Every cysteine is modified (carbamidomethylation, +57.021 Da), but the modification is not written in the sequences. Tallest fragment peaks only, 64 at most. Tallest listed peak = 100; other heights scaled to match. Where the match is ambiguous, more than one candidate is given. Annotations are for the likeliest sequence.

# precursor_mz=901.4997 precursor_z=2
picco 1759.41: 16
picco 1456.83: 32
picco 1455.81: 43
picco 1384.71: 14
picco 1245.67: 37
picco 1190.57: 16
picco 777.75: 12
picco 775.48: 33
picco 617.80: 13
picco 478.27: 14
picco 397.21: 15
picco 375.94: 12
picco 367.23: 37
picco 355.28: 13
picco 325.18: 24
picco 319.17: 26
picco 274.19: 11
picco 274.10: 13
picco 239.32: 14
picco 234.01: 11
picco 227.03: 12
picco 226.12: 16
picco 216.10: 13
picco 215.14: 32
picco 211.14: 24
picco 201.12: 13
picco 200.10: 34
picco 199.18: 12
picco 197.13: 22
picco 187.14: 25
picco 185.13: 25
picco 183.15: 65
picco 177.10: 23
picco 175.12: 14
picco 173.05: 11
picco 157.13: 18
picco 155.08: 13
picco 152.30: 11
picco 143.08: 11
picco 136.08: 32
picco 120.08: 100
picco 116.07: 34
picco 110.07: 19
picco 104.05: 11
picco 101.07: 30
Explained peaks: y1 175.12 | y2 274.19 | y6 775.48 | y12 1455.81 | b2 143.08 | b3 200.10 | int PLN 325.18 | immonium Q 101.07 | immonium F 120.08
Call: AAGFPLNDQLFQLIVR
Conf.: 0.90
Molecular formula: C84H132N22O22 | Monoisotopic mass: 1800.9887 Da | Intensity explained: 29% | Cleavages seen: 6 of 15 | Protein: Calpain small subunit 1b isoform X1 (capns1b, B3DFQ1) | Protein positions: 145-160 | Stretches of unproven order: P5-L10, F11-I14

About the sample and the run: Species of origin: Danio rerio. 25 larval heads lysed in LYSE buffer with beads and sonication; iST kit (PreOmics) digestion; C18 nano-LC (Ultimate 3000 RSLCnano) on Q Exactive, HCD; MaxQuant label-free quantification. The digestion used trypsin. Source instrument: Q Exactive. Fragments with a clear isotope pattern were recalculated as singly charged ions.